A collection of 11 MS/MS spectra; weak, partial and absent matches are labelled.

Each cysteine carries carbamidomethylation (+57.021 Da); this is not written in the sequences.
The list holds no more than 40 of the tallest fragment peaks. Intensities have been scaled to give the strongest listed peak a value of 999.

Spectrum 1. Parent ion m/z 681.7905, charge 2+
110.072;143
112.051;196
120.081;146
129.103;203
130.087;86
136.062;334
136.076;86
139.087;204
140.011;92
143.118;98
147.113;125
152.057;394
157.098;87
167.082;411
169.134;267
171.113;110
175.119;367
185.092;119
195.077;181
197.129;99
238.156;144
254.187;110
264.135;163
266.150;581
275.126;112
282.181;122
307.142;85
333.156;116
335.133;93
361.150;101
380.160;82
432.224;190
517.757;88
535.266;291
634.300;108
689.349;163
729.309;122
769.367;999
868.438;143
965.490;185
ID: none found

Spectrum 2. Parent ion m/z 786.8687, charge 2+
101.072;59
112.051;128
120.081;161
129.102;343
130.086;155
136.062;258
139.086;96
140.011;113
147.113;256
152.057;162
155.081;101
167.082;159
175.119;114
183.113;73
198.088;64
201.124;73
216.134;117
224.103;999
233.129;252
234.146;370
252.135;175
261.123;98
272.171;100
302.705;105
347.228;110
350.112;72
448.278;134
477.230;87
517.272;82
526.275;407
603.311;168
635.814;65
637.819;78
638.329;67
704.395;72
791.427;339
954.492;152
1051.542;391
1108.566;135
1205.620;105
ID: ISS(+79.97)PGPYSQQTLSK, probability 98%
Calculated mass: 1571.7233 Da
Mass error: -0.3 ppm
Cleavages seen: 11 of 13
Fragment annotation: y1 = 147.113, y2 = 234.146, y3 = 347.228, y4 = 448.278, y6 = 704.395, y7 = 791.427, y8 = 954.492, y9 = 1051.542, y9++ = 526.275, y10 = 1108.566, y11 = 1205.620, y11++ = 603.311, b2 = 201.124, y1-H2O = 129.102, y1-NH3 = 130.086, y2-H2O = 216.134, y9-H2O++ = 517.272, y12-H3PO4++ = 637.819, b2-H2O = 183.113, b3-H2O = 350.112, int. PG = 155.081, int. PY-CO = 233.129, int. PGP = 252.135, int. PY = 261.123, immonium Q = 101.072, y12-H3PO4++ 13C = 638.329

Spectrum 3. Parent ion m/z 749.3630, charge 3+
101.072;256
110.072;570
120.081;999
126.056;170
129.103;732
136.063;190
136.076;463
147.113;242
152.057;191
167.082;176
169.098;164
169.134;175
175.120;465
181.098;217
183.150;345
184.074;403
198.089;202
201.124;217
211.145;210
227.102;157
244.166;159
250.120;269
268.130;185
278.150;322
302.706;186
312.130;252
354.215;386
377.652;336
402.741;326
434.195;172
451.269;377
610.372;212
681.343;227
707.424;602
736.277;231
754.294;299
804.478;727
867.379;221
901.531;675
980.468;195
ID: unidentified

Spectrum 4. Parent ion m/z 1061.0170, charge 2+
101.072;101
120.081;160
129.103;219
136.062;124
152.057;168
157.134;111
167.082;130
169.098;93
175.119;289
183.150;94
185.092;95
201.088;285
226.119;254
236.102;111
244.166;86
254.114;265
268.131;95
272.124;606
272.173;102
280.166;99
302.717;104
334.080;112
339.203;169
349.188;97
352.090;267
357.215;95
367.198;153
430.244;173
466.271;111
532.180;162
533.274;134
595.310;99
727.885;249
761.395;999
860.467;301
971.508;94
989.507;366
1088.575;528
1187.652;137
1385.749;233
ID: EAAIPSS(+79.97)PTVVEVPASSPFR, probability 95%
Calculated mass: 2120.0191 Da
Mass error: +0.2 ppm
Cleavages seen: 9 of 19
Fragment annotation: y1 = 175.119, y7 = 761.395, y8 = 860.467, y9 = 989.507, y10 = 1088.575, y11 = 1187.652, y13 = 1385.749, b2 = 201.088, b3 = 272.124, y14-H3PO4++ = 727.885, b3-H2O = 254.114, b4-H2O = 367.198, int. PS-H2O = 167.082, int. PA = 169.098, int. PS = 185.092, int. PSS(+79.97)-H2O = 334.080, int. PSS(+79.97) = 352.090, immonium F = 120.081

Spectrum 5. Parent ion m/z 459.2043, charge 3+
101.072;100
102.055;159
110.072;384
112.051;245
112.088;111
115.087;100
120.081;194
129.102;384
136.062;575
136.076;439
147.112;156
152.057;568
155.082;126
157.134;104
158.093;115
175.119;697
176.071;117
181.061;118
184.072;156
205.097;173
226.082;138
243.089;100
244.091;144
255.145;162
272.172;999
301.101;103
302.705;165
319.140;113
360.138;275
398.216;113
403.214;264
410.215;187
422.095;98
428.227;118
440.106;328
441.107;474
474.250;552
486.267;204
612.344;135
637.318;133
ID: ENSPTHALSS(+79.97)PR, probability 60%; alternatively ENSPTHALS(+79.97)SPR, probability 35%
Fragment annotation, assuming the first: y1 = 175.119, y2 = 272.172, b2 = 244.091, y1-NH3 = 158.093, y2-NH3 = 255.145, y4-H3PO4 = 428.227, y6-H3PO4 = 612.344, y9-H3PO4++ = 474.250, b2-H2O = 226.082, a1 = 102.055, immonium H = 110.072, immonium R-NH3 = 112.088

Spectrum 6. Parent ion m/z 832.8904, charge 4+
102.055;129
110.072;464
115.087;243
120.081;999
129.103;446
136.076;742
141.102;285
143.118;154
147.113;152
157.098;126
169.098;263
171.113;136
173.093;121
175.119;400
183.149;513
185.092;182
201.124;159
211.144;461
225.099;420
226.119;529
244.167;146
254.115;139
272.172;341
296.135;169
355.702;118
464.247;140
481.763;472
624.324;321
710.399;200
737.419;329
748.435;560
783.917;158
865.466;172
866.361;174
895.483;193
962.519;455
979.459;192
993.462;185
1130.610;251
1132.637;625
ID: no confident match

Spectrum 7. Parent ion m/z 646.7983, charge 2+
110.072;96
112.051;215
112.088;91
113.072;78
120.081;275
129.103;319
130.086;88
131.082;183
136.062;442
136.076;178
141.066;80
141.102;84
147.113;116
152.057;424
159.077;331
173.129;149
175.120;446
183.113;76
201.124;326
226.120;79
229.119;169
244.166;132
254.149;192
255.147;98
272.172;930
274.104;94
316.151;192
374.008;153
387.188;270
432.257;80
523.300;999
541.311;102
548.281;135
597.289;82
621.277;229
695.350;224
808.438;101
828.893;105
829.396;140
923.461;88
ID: ASLDIGDPAT(+79.97)PR, probability 99%
Calculated mass: 1291.5809 Da
Mass error: +0.9 ppm
Cleavages seen: 5 of 11
Fragment annotation: y1 = 175.120, y2 = 272.172, y5 = 621.277, b2 = 159.077, b4 = 387.188, y2-NH3 = 255.147, y5-H3PO4 = 523.300, y7-H3PO4 = 695.350, y8-H3PO4 = 808.438, b2-H2O = 141.066, b3-H2O = 254.149, a2 = 131.082, a3 = 244.166, int. SL-CO = 173.129, int. SL-H2O = 183.113, int. SL = 201.124, int. LD = 229.119, int. SLD = 316.151, immonium R-NH3 = 112.088

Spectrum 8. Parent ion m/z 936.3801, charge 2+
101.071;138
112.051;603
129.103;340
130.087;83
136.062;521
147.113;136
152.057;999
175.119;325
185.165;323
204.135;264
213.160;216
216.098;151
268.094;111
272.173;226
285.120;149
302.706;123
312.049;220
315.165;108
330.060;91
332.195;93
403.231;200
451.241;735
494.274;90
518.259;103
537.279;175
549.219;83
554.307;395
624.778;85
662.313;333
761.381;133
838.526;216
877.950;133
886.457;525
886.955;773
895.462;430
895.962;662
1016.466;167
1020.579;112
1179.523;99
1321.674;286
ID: VLSQS(+79.97)YGS(+79.97)EVGSDAQGK, probability 70%; alternatively VLS(+79.97)QSYGS(+79.97)EVGSDAQGK, probability 20%
Fragment annotation, assuming the first: y1 = 147.113, y2 = 204.135, y3 = 332.195, y4 = 403.231, y5 = 518.259, y7 = 662.313, y8 = 761.381, b2 = 213.160, y1-H2O = 129.103, y1-NH3 = 130.087, y3-NH3 = 315.165, y11-H3PO4 = 1016.466, y12-H3PO4 = 1179.523, a2 = 185.165, immonium Q = 101.071

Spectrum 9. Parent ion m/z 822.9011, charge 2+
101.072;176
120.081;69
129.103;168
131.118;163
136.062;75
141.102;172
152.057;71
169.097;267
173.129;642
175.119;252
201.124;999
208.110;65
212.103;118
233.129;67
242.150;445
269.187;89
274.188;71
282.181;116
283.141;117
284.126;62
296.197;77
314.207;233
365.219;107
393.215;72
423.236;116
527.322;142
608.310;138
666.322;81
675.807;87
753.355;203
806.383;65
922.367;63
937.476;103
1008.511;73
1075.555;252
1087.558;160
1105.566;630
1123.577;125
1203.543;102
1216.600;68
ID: SLIQPALAS(+79.97)SSSFTR, probability 40%; alternatively SLIQPALASS(+79.97)SSFTR, probability 25%; alternatively SLIQPALASSSS(+79.97)FTR, probability 15%; alternatively SLIQPALASSS(+79.97)SFTR, probability 15%
Fragment annotation, assuming the first: y1 = 175.119, y3 = 423.236, y8 = 922.367, y11 = 1203.543, b2 = 201.124, b3 = 314.207, y7-H3PO4 = 753.355, y9-H3PO4 = 937.476, y10-H3PO4 = 1008.511, y11-H3PO4 = 1105.566, b3-H2O = 296.197, a2 = 173.129, int. PA-CO = 141.102, int. PA = 169.097, int. IQ = 242.150, int. PAL = 282.181, immonium Q = 101.072, immonium F = 120.081

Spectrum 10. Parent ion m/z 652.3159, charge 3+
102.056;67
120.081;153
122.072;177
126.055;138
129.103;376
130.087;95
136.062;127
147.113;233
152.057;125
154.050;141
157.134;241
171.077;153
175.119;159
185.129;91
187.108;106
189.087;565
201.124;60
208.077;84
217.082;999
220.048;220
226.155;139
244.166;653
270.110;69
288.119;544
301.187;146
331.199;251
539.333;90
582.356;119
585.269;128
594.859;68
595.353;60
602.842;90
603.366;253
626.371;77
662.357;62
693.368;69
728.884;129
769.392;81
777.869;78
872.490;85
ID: SEAIASSRNS(+79.97)PLSMLSPK, probability 80%; alternatively SEAIAS(+79.97)SRNSPLSMLSPK, probability 10%; alternatively SEAIASS(+79.97)RNSPLSMLSPK, probability 10%
Fragment annotation, assuming the first: y1 = 147.113, y2 = 244.166, y3 = 331.199, y6 = 662.357, y8 = 872.490, y14++ = 777.869, b2 = 217.082, b3 = 288.119, y1-H2O = 129.103, y1-NH3 = 130.087, y2-H2O = 226.155, y13-H3PO4++ = 693.368, y14-H3PO4++ = 728.884, b3-H2O = 270.110, a2 = 189.087, int. AI-CO = 157.134, int. AI = 185.129, int. LS = 201.124, immonium E = 102.056

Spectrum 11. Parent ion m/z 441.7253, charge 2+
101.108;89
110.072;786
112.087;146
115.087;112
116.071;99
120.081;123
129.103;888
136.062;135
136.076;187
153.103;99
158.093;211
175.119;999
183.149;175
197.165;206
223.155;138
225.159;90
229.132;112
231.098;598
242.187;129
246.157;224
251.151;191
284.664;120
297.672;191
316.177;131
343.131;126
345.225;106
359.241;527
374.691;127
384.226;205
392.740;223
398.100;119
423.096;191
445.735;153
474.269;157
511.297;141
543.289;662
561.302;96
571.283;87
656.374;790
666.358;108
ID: KIS(+79.97)DLAR, probability 99%
Calculated mass: 881.4372 Da
Mass error: -1.3 ppm
Cleavages seen: 5 of 6
Fragment annotation: y1 = 175.119, y2 = 246.157, y3 = 359.241, y4 = 474.269, b2 = 242.187, y1-NH3 = 158.093, y2-NH3 = 229.132, y5-H3PO4 = 543.289, y6-H3PO4 = 656.374, b2-NH3 = 225.159, a1 = 101.108, precursor-H3PO4++ = 392.740, immonium R-NH3 = 112.087

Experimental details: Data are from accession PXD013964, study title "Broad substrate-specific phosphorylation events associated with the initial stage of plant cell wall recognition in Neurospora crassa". The biological source of the sample is Neurospora crassa. Acquisition instrument: Q Exactive.